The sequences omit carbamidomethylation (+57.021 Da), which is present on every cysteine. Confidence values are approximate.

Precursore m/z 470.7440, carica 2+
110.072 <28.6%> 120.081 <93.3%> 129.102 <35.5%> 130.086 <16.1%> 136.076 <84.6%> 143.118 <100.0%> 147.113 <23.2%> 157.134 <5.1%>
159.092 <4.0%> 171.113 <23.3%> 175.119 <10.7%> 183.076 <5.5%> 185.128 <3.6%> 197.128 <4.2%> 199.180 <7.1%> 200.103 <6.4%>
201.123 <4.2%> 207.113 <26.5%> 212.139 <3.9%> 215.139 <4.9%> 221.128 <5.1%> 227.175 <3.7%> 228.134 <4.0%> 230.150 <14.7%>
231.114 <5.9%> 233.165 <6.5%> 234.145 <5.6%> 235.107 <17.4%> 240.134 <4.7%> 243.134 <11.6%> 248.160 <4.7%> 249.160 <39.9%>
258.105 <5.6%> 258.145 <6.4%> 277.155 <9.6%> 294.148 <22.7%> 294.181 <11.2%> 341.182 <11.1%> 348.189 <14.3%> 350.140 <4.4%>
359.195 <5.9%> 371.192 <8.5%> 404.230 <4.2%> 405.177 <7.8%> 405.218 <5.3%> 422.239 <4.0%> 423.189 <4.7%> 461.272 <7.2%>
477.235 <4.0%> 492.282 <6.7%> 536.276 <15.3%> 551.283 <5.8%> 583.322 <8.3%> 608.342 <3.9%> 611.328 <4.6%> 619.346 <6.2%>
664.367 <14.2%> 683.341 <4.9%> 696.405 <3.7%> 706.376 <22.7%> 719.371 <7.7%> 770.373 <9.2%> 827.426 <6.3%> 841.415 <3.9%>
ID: GLSFLEM[Oxidation]K, probability 99%
Chemical formula: C42H69N9O13S; Mass error: -0.1 ppm; Share of listed intensity explained: 59%; Residues whose order the peaks leave open: G1-L2
Fragment ions: 143.118 a2; 120.081 imm F; 129.102 y1-18; 207.113 internal SF-28; 171.113 b2; 147.113 y1; 294.148 y2; 706.376 y6-64; 235.107 internal SF; 130.086 y1-17; 536.276 y4; 230.150 a3; 348.189 internal LSF; 243.134 internal LE; 770.373 y6; 405.177 y3-18; 461.272 internal LSFL; 258.145 b3; 619.346 y5-64; 359.195 y3-64; 405.218 b4; 683.341 y5; 215.139 internal LE-28; 240.134 b3-18; 423.189 y3; 201.123 internal LS; 477.235 internal SFLE

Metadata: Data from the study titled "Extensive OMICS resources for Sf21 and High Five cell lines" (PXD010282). The study's record names Spodoptera frugiperda and Trichoplusia ni. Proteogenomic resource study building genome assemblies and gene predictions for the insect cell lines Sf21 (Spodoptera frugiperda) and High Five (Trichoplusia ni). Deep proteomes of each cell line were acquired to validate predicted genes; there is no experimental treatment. The sample: strain: Sf21; material: cells; extract: tryptic peptides, high pH reversed-phase prefractionated; method: MaxQuant Andromeda peak list, HCD FTMS. Digestion was done with trypsin. These are deconvoluted peaks, so an ion of higher charge, the precursor included, can appear at its 1+ m/z.